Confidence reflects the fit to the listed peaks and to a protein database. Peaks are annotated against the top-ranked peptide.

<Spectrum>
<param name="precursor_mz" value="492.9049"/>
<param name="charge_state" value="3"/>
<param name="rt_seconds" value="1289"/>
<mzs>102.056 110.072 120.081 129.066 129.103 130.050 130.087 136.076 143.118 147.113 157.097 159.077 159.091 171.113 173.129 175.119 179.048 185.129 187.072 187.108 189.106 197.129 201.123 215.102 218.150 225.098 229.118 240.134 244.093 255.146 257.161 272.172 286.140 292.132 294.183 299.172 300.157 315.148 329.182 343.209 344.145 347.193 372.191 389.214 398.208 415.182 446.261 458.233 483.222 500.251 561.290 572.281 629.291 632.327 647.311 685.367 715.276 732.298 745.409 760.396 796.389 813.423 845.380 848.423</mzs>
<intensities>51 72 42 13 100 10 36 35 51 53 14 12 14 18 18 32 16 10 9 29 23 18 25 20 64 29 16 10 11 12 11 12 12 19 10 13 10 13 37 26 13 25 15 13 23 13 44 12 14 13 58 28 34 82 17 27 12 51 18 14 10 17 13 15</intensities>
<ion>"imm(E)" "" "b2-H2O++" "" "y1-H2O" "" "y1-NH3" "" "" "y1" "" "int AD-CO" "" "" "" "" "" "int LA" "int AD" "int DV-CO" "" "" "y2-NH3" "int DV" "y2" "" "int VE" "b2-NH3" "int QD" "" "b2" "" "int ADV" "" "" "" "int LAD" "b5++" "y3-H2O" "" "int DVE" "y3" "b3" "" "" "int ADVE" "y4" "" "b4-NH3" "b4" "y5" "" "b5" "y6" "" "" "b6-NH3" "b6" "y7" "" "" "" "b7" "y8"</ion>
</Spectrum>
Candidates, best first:
* KQDQECLADVEAK (confidence 0.99)
Modified residues: none; Precursor error: +0.2 ppm; Matched intensity: 62%; Bond coverage: 11 of 12; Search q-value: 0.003

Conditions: Protease for the digest: trypsin. The method of fragmentation was HCD.